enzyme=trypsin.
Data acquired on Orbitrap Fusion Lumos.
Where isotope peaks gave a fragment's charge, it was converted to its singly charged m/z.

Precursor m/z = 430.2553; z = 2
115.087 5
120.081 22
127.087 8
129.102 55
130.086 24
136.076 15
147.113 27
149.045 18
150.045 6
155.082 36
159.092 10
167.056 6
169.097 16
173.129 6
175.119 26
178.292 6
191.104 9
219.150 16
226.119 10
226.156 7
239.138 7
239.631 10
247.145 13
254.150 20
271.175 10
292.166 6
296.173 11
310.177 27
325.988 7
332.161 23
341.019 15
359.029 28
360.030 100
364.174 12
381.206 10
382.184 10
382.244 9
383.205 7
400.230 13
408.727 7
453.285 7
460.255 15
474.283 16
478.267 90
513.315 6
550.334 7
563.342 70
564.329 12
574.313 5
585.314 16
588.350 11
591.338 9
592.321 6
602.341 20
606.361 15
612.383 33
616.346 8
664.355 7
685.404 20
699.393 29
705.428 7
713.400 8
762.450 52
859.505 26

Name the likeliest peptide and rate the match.
1. PGVKPAYK | firm

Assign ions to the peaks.
127.087 [a2]; 129.102 [y1-H2O]; 130.086 [y1-NH3]; 136.076 [imm(Y)]; 147.113 [y1]; 155.082 [b2]; 226.156 [a3]; 254.150 [b3]; 292.166 [y2-H2O]; 310.177 [y2]; 332.161 [internal PAY]; 382.244 [b4]; 460.255 [y4-H2O]; 478.267 [y4]; 550.334 [b6]; 606.361 [y5]; 685.404 [a7]; 705.428 [y6]; 713.400 [b7]; 762.450 [y7]; 859.505 [prec]

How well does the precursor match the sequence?
Computed m/z 430.2554, giving -0.3 ppm error.